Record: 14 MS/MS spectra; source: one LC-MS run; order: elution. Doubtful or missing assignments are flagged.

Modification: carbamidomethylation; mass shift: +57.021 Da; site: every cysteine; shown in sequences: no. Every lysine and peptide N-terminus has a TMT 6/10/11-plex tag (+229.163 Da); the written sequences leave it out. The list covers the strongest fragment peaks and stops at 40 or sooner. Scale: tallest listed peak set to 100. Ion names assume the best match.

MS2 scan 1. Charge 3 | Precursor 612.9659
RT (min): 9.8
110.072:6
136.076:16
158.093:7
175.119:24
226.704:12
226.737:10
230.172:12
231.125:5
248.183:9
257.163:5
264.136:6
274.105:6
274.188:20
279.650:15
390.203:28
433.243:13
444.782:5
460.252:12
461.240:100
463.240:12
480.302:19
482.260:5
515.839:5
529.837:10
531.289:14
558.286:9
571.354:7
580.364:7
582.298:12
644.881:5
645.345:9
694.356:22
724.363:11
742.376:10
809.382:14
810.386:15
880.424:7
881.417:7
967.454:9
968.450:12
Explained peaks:
- 136.076: imm(Y)
- 158.093: y1-NH3
- 175.119: y1
- 230.172: cleaved tag
- 257.163: y2-NH3
- 274.105: int SAD
- 274.188: y2
- 390.203: b1
- 433.243: a2
- 460.252: y4
- 461.240: b2
- 531.289: y5
- 558.286: b3
- 694.356: y6
- 742.376: b5
- 809.382: y7
- 880.424: y8
- 881.417: y8+i
- 967.454: y9
Suggested sequence: CAPPSQSADYAGEVR (confidence 90%)
Matched intensity: 63%
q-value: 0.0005

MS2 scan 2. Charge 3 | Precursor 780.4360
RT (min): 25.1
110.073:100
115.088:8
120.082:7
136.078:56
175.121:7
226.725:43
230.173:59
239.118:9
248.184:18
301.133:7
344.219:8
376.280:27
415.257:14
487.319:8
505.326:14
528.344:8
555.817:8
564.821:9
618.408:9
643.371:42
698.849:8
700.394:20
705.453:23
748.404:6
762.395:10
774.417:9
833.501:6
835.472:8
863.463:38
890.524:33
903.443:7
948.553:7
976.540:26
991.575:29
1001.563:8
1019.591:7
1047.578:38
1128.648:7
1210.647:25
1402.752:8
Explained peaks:
- 110.073: imm(H)
- 136.078: imm(Y)
- 230.173: cleaved tag
- 239.118: int HT
- 301.133: int YH
- 344.219: y4-H2O^2
- 376.280: y1
- 415.257: b2
- 487.319: y2-H2O
- 505.326: y2
- 528.344: b3
- 555.817: y8-H2O^2
- 564.821: y8^2
- 618.408: y3
- 643.371: b4
- 700.394: b5
- 705.453: y4
- 774.417: parent-NH3^3
- 833.501: y5
- 835.472: a6
- 863.463: b6
- 890.524: y6
- 948.553: a7
- 976.540: b7
- 991.575: y7
- 1019.591: a8
- 1047.578: b8
- 1128.648: y8
- 1210.647: b9
Suggested sequence: ANLN[+0.9840]GYLAYHTGQSLEK as its M+1 isotope (confidence 90%)
Matched intensity: 83%

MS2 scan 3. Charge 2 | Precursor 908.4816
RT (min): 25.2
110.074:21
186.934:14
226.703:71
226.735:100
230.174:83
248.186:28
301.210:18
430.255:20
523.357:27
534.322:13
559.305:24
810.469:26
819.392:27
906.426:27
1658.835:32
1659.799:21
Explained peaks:
- 230.174: cleaved tag
- 301.210: b1
- 430.255: b2
- 523.357: y2
- 559.305: b3
- 810.469: y5
- 819.392: b5
- 906.426: b6
Suggested sequence: AEEMESVGTEFK as its M+1 isotope (confidence 99%)
Matched intensity: 46%
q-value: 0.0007

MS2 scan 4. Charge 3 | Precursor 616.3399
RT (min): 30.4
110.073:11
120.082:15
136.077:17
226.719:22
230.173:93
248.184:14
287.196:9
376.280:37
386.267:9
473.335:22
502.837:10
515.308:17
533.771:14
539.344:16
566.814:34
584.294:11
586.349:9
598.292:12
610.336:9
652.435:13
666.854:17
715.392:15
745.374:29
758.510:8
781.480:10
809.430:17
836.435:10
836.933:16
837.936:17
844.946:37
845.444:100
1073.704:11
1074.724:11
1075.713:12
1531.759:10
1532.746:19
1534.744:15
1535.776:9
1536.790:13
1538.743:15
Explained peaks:
- 136.077: imm(Y)
- 230.173: cleaved tag
- 287.196: b1
- 376.280: y1
- 386.267: b2
- 515.308: b3
- 539.344: y2
- 566.814: y7^2
- 586.349: b4
- 610.336: parent-H2O^3
- 652.435: y3
- 666.854: y9^2
- 715.392: b5
Suggested sequence: GVEAESIEELYK with a sodium ion in place of a proton (+21.982 Da) (unlocalised) (confidence 90%)

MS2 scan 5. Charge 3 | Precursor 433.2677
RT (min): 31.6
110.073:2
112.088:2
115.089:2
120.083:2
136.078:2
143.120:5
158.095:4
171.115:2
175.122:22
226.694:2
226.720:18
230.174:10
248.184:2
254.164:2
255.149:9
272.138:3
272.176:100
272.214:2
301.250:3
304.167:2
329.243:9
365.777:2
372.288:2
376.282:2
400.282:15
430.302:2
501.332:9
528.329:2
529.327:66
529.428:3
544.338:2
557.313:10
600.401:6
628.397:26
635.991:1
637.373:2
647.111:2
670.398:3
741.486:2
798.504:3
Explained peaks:
- 112.088: imm(R-NH3)
- 143.120: int LG-CO
- 158.095: y1-NH3
- 171.115: int LG
- 175.122: y1
- 230.174: cleaved tag
- 254.164: y2-H2O
- 255.149: y2-NH3
- 272.176: y2
- 301.250: a1
- 329.243: b1
- 372.288: a2
- 400.282: b2
- 501.332: a3
- 529.327: b3
- 557.313: y5
- 600.401: a4
- 628.397: b4
- 670.398: y6
- 741.486: b5
- 798.504: b6
Suggested sequence: VAEVLGLDPR (confidence 99%)
Matched intensity: 85%
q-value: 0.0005

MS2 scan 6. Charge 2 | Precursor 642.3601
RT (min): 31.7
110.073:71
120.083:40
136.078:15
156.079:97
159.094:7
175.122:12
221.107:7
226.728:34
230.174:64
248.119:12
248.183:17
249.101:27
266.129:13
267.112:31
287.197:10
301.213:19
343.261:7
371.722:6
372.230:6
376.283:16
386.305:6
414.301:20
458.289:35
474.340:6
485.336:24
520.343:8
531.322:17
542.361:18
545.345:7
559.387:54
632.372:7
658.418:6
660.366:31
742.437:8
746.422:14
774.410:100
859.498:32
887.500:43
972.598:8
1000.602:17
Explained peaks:
- 110.073: imm(H)
- 120.083: imm(F)
- 156.079: y1
- 230.174: cleaved tag
- 266.129: y2-H2O
- 267.112: y2-NH3
- 287.197: b1
- 531.322: b3
- 632.372: a4
- 660.366: b4
- 746.422: a5
- 774.410: b5
- 859.498: a6
- 887.500: b6
Suggested sequence: GPFENLLQH (confidence 99%)
Matched intensity: 59%
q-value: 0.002

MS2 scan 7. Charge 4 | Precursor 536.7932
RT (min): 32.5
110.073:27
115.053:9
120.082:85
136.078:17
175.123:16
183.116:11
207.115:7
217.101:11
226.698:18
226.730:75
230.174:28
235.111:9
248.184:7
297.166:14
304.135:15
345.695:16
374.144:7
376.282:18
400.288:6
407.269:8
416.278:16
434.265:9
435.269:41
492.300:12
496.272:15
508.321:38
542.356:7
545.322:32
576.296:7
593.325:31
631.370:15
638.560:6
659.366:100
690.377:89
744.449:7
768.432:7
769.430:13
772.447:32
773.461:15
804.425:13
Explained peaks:
- 110.073: imm(H)
- 120.082: imm(F)
- 175.123: y1
- 207.115: int FS-CO
- 217.101: int FS-H2O
- 230.174: cleaved tag
- 235.111: int FS
- 297.166: y5^2
- 345.695: y6^2
- 416.278: b2
- 496.272: y4
- 545.322: b3
- 576.296: y5-NH3
- 593.325: y5
- 631.370: a4
- 659.366: b4
- 690.377: y6
- 744.449: a5
- 772.447: b5
- 773.461: b5+i
- 804.425: y7
Suggested sequence: SVENIVFSSFNPPPSHR as its M+1 isotope (confidence 99%)
Matched intensity: 64%
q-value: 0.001

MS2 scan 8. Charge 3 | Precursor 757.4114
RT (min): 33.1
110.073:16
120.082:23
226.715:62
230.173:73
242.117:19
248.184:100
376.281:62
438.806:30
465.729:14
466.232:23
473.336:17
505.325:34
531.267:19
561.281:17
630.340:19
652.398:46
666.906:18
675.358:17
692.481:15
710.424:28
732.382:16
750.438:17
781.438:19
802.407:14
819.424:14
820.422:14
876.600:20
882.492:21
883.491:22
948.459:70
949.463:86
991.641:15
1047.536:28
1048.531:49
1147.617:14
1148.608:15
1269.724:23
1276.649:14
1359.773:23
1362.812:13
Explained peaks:
- 120.082: imm(F)
- 230.173: cleaved tag
- 376.281: y1
- 505.325: y2
- 652.398: y3
- 675.358: b4
- 732.382: b5
- 781.438: y4
- 819.424: b6
- 820.422: b6+i
- 882.492: y5
- 883.491: y5+i
- 948.459: b7
- 1047.536: b8
Suggested sequence: TTQN[+0.9840]GSEVVELTEFEK (confidence 95%)
Matched intensity: 40%
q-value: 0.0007

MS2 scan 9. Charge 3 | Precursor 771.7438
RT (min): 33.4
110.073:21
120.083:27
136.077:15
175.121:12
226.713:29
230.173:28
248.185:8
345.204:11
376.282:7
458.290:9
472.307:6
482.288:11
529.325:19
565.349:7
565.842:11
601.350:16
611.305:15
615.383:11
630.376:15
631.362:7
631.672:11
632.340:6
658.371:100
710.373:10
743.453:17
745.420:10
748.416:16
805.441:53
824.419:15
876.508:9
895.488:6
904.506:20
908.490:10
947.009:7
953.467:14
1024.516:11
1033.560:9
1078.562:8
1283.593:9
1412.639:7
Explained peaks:
- 110.073: imm(H)
- 120.083: imm(F)
- 136.077: imm(Y)
- 230.173: cleaved tag
- 376.282: y1
- 472.307: b2
- 632.340: b3
- 745.420: b4
- 748.416: y5
- 895.488: y6
- 908.490: b5
Suggested sequence: LECLYHGWQFEGEGK as its M+2 isotope (confidence 85%)
Matched intensity: 24%
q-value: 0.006

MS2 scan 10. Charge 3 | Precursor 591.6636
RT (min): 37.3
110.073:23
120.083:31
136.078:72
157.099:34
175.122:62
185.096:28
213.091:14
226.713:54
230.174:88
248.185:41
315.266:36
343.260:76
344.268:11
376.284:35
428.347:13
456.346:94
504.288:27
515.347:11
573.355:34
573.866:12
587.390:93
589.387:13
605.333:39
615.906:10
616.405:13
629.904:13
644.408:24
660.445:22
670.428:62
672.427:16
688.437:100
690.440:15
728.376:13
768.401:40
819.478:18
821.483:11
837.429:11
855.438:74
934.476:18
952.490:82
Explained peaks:
- 136.078: imm(Y)
- 157.099: int PS-CO
- 175.122: y1
- 185.096: int PS
- 230.174: cleaved tag
- 315.266: a1
- 343.260: b1
- 344.268: b1+i
- 428.347: a2
- 456.346: b2
- 504.288: y4
- 587.390: b3
- 605.333: y5
- 660.445: a4
- 670.428: b4-H2O
- 688.437: b4
- 768.401: y6
- 819.478: b5
- 837.429: y7-H2O
- 855.438: y7
- 934.476: y8-H2O
- 952.490: y8
Suggested sequence: IIMTMPSYTSLER as its M+2 isotope (confidence 99%)
Matched intensity: 74%
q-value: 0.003

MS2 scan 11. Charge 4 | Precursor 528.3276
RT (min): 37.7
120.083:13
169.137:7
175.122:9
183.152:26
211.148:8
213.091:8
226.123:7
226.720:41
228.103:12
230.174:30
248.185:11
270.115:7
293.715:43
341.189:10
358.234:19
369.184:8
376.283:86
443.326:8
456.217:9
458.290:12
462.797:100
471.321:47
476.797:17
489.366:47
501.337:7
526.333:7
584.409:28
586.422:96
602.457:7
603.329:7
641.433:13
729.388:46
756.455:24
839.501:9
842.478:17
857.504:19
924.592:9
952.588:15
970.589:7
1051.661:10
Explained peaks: nothing assigned
Suggested sequence: unidentified

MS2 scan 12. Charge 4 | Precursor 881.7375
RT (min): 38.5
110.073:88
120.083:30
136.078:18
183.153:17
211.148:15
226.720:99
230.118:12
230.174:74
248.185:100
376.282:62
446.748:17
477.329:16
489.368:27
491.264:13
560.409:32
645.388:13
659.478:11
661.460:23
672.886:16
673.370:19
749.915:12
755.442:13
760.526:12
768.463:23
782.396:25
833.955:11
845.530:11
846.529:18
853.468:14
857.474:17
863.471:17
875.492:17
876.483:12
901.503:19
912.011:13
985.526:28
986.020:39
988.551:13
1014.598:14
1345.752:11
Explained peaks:
- 110.073: imm(H)
- 120.083: imm(F)
- 230.174: cleaved tag
- 376.282: y1
- 489.368: y2
- 560.409: y3
- 645.388: b4
- 659.478: y4
- 672.886: b10^2
- 749.915: b12^2
- 768.463: y13-H2O^2
- 845.530: y6
- 846.529: y6+i
- 863.471: b14^2
- 985.526: b16^2
- 986.020: b16^2+i
Suggested sequence: TSQVTVTFHNPGVQEDPACGPLLDAVAIK as its M+1 isotope (confidence 85%)
Matched intensity: 48%
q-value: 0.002
Source protein: F17A17.37 protein (ATHA2-1, Q9SFB1)

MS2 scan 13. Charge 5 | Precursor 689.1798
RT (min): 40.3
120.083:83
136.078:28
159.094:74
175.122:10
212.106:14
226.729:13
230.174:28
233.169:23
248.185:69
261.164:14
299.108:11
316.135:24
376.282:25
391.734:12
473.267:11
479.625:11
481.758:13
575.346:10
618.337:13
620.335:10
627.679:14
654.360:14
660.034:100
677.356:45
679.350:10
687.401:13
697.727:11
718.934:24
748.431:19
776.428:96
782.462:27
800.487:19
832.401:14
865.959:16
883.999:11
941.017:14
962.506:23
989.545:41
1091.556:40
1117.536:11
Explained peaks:
- 120.083: imm(F)
- 159.094: imm(W)
- 230.174: cleaved tag
- 376.282: y1
- 473.267: b2
- 620.335: b3
- 677.356: b4
- 748.431: a5
- 776.428: b5
- 962.506: b6
- 1091.556: b7
Suggested sequence: NEFGVWEIFLPNNTDGSPAIPHGSRVK as its M+2 isotope (confidence 65%); alternatively NEFGVWEIFLPNN[+0.9840]TDGSPAIPHGSRVK as its M+1 isotope (confidence 10%); alternatively NEFGVWEIFLPN[+0.9840]NTDGSPAIPHGSRVK as its M+1 isotope (confidence 10%)
A deamidated peptide is hard to tell from a heavier isotope of the unmodified one.

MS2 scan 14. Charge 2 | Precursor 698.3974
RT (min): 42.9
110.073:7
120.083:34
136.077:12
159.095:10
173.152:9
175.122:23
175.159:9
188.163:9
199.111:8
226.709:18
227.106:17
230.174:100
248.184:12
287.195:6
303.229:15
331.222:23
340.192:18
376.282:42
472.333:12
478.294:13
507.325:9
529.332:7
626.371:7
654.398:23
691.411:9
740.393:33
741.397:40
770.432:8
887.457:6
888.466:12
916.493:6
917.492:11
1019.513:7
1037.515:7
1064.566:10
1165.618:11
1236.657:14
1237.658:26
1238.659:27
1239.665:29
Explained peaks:
- 120.083: imm(F)
- 230.174: cleaved tag
- 303.229: a1
- 331.222: b1
- 376.282: y1
- 478.294: b2
- 507.325: y2
- 654.398: y3
- 740.393: b4
- 741.397: b4+i
- 887.457: b5
- 888.466: b5+i
- 916.493: y5
- 917.492: y5+i
Suggested sequence: TFFDFMK as its M+2 isotope (confidence 99%)
Matched intensity: 52%
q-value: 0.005

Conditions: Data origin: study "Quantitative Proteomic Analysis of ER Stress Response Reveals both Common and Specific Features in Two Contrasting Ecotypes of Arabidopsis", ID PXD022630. The biological material was derived from Arabidopsis thaliana. The study compares the proteome response to endoplasmic reticulum stress, induced by tunicamycin, in seedlings of two Arabidopsis ecotypes (Col and Ler) differing in stress sensitivity, with a bzip28 bzip60 double mutant in the Col background as a further control. Untreated and treated seedlings were analysed in three biological replicates using TMT isobaric labelling, so each run holds a mix of conditions. Conditions of this sample: material: whole seedlings. The proteins were cleaved with trypsin. MS/MS on Q Exactive, fragmentation by HCD.